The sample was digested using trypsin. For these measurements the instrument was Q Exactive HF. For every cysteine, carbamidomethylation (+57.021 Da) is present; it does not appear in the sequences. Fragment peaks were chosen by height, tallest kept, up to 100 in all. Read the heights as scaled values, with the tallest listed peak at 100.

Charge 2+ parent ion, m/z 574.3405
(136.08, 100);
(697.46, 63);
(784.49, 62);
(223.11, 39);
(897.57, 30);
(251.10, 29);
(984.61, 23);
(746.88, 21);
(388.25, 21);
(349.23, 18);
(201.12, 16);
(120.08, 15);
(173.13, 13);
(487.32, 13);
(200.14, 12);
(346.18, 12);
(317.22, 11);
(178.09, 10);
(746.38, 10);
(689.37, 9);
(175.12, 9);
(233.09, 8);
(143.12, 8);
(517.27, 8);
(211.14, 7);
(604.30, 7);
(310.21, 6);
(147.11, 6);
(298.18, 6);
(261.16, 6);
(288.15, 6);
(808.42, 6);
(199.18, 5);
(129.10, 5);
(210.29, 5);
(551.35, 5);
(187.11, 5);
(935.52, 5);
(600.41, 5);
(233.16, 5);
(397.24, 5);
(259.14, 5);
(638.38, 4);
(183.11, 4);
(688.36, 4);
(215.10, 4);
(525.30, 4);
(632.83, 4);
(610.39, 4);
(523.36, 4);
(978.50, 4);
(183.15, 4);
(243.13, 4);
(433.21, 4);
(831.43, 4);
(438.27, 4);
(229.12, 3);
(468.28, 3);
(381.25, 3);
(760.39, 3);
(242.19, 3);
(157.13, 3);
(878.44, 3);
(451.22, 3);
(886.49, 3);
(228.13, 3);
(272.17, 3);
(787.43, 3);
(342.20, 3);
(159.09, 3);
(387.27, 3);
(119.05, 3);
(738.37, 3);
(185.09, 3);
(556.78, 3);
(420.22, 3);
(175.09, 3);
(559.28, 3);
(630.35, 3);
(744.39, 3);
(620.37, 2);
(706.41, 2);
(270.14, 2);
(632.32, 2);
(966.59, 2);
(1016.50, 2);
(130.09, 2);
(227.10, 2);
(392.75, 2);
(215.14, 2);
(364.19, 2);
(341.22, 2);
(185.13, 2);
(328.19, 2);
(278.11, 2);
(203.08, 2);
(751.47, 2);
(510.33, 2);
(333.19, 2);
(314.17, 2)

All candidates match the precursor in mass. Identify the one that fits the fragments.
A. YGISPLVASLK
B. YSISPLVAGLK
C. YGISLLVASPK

YSISPLVAGLK, labeled B. Ion types: b and y; matched: 2 for A, 14 for B and 2 for C.

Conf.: 0.99
Peak labels: {"147.11": "y1", "317.22": "y3", "388.25": "y4", "487.32": "y5", "600.41": "y6", "697.46": "y7", "349.23": "y7(2+)", "784.49": "y8", "392.75": "y8(2+)", "897.57": "y9", "984.61": "y10", "251.10": "b2", "364.19": "b3", "451.22": "b4", "129.10": "y1-H2O", "130.09": "y1-NH3", "242.19": "y2-H2O", "966.59": "y10-H2O", "233.09": "b2-H2O", "346.18": "b3-H2O", "433.21": "b4-H2O", "223.11": "a2", "173.13": "int(SI-CO)", "183.11": "int(SI-H2O)", "183.15": "int(PL-CO)", "185.09": "int(SP)", "201.12": "int(SI)", "211.14": "int(PL)", "228.13": "int(VAG)", "270.14": "int(SIS-H2O)", "288.15": "int(SIS)", "298.18": "int(ISP)", "310.21": "int(PLV)", "341.22": "int(LVAG)", "381.25": "int(PLVA)", "397.24": "int(SPLV)", "438.27": "int(PLVAG)", "551.35": "int(PLVAGL)", "136.08": "immonium Y"}